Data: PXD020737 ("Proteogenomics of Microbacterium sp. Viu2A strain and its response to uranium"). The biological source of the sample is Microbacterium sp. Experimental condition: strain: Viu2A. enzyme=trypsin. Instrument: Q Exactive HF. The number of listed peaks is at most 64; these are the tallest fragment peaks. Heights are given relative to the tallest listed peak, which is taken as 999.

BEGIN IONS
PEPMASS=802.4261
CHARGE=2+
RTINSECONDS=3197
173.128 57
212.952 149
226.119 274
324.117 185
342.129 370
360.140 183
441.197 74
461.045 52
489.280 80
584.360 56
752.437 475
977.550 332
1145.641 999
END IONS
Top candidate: EETVPAPQPAPAGLAR (fairly confident)
Mass error: +0.7 ppm; Intensity explained: 85%; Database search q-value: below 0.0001
Ion assignments: 1145.641 = y12, 752.437 = y8, 342.129 = b3-H2O, 977.550 = y10, 226.119 = int PQ, 360.140 = b3, 489.280 = y10 2+, 441.197 = b4-H2O